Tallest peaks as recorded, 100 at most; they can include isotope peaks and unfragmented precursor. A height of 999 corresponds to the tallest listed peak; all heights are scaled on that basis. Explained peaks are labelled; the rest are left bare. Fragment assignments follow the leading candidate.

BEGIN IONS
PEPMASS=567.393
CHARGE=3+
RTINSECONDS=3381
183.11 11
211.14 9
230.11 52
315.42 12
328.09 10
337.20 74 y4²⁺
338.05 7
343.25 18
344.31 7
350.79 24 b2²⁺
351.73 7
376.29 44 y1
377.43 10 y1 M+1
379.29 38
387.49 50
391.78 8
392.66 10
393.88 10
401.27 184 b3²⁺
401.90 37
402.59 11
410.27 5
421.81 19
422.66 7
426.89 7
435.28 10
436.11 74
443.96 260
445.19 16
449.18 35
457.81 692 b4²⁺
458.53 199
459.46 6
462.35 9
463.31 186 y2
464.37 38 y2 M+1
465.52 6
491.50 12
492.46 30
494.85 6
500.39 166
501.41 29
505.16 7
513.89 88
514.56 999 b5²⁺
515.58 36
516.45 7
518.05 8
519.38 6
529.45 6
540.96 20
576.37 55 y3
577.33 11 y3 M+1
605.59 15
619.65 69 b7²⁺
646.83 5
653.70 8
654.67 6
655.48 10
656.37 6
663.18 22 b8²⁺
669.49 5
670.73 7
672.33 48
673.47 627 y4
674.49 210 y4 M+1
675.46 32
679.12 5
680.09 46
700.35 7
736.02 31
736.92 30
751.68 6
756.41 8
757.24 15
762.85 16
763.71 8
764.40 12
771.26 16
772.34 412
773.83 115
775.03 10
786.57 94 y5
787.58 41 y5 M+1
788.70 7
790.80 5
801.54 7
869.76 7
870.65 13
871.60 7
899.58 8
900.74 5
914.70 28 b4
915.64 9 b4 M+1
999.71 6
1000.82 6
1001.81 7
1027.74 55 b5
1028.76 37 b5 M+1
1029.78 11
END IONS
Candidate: [TMT6plex]-LK[TMT6plex]TLLPLSK[TMT6plex] (prob. 0.99)
Modified residues: a TMT 6/10/11-plex tag on the N-terminus, a TMT 6/10/11-plex tag on K2 and a TMT 6/10/11-plex tag on K9
Chemical formula: C72[13C]12H149N14[15N]3O18
Calculated mass: 1699.1580 Da
Explained intensity: 60%
Backbone bonds with an ion: 7 of 8
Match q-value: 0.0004
Species: Pelagomonas calceolata

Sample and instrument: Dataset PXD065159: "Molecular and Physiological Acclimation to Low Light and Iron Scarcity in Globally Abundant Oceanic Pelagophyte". This one is from Pelagomonas calceolata. Experimental condition: strain: CCMP1756; material: cells; medium: Aquil synthetic seawater; mixed conditions: iron replete, deplete and resupply at high and low light, day and night, plus pooled reference; fraction: 9. The peptides result from digestion with trypsin. Instrument: LTQ Orbitrap Velos; fragmentation: CID. Fragment masses are of low resolution, good to about 0.5 m/z.